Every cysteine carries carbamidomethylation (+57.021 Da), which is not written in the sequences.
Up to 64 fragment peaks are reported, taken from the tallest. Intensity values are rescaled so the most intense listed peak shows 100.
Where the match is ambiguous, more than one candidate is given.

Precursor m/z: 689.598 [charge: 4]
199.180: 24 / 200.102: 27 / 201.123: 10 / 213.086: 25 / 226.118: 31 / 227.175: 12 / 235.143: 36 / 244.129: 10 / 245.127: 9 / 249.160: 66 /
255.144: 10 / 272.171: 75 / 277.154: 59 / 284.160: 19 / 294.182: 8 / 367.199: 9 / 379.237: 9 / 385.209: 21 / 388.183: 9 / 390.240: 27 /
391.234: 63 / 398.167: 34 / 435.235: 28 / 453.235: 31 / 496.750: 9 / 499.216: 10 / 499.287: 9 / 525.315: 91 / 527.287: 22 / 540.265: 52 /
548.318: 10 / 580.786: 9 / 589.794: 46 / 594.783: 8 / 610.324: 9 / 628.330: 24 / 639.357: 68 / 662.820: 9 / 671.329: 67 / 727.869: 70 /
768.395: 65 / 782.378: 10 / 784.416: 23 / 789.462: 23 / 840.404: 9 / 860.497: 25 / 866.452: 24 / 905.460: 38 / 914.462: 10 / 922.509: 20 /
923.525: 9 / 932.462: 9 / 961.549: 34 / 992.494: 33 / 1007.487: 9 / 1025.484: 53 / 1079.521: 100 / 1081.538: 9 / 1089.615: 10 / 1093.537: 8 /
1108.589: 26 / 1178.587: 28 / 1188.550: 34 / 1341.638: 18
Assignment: DKPSVTPDGQYLLYVSSHENPGVPR (0.99)
Elemental formula: C122H187N33O40
Calculated mass: 2754.3613 Da
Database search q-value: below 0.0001
Residues the ladder does not order: D1-K2, P3-V5, P7-D8, G9-Q10, P21-V23, P24-R25
Assigned peaks:
1079.52 → y10
525.32 → y5
272.17 → y2
727.87 → y13++
639.36 → y6
671.33 → y12++
249.16 → int YL-CO
768.40 → y7
277.15 → int YL
1025.48 → b10
540.27 → y10++
589.79 → y11++
905.46 → y8
1188.55 → b11
398.17 → int PDGQ
992.49 → y9
226.12 → b2-H2O
453.24 → y8++
1178.59 → y11
390.24 → int YLL
213.09 → int PD
628.33 → b6
199.18 → int LL-CO
784.42 → y14++
527.29 → b5
385.21 → int PSVT
284.16 → int PSV
1341.64 → y12
227.18 → int LL
255.14 → y2-NH3
244.13 → b2
201.12 → int VT
580.79 → y11-H2O++
499.29 → a5
496.75 → y9++
1007.49 → b10-H2O
840.40 → b8
662.82 → y12-NH3++
610.32 → b6-H2O
594.78 → b11++

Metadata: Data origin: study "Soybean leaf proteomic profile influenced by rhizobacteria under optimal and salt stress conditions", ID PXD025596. The sample under study is from Glycine max. Leaf protein extracted with a plant total protein kit after methanol/acetone washes, tryptic digestion, shotgun LC-MS/MS on Orbitrap, Mascot search against soybean RefSeq. Recorded for this sample: material: leaf; setting: growth chamber, vermiculite; time: 28 days after planting. Proteolysis was carried out with trypsin. Data were collected on Q Exactive HF.